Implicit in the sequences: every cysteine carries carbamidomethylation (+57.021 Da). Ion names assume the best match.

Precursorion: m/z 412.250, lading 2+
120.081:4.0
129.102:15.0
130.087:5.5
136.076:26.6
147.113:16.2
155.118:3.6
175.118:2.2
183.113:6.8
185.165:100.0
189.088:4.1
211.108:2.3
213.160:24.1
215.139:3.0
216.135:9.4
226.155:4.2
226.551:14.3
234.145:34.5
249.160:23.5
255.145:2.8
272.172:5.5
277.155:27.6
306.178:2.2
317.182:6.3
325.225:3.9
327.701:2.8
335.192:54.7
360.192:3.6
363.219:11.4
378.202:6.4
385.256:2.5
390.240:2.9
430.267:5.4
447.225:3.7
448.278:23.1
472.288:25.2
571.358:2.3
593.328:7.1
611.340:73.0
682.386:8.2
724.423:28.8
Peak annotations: y_1 +K = 147.113, y_2 +S = 234.145, y_3 +T = 335.192, y_4 +L = 448.278, y_5 +Y = 611.340, y_5^2 = 306.178, y_6 +L = 724.423, b_2 +VL = 213.160, y_1-18 = 129.102, y_1-17 = 130.087, y_2-18 = 216.135, y_3-18 = 317.182, y_4-18 = 430.267, y_5-18 = 593.328, a_2 = 185.165, internal TS = 189.088, internal LT = 215.139, internal LY-28 = 249.160, internal LY = 277.155, internal YLT-18 = 360.192, internal YLT = 378.202, internal LYL = 390.240, immonium Y = 136.076
Sequence: VLYLTSK - high
Mods: none | Elemental formula: C39H66N8O11 | Intensity explained: 83% | Bond coverage: 6 of 6 | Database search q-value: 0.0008 | From protein: Enoyl reductase (ER) domain-containing protein (FOMPIDRAFT_1023738, S8FFX6) | Residues: 6-12

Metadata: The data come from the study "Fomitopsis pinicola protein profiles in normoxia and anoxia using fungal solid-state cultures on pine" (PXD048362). Sample organism: Fomitopsis pinicola. Cleavage enzyme: trypsin. The measurements were made on Orbitrap Exploris 480.